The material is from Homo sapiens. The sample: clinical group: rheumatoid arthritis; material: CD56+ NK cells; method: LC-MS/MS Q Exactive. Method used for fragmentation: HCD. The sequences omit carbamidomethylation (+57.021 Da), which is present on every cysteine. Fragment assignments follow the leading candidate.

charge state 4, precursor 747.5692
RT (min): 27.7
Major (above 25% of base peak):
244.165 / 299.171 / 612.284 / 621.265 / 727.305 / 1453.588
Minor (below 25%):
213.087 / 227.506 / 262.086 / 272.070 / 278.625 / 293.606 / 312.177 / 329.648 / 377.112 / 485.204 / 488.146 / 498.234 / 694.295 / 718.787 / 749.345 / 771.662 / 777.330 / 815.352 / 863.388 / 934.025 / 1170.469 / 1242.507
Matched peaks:
312.177	y2 +HR
498.234	y4 +GE
612.284	y5 +N
749.345	y6 +H
863.388	y7 +N
1170.469	y9 +CF
621.265	y10 2+ +A
1453.588	y12 +PD
727.305	y12 2+
485.204	y12 3+
771.662	y19 3+
299.171	b3 +GIQ
718.787	y12-NH3 2+
213.087	internal PD
262.086	internal CT
377.112	internal CTD
Assignment: GIQCTDVDECKEVPDACFNHNGEHR (0.90)
Chemical formula: C120H183N39O45S3
Mass error: +2.8 ppm
Bond coverage: 10 of 24
Species: Homo sapiens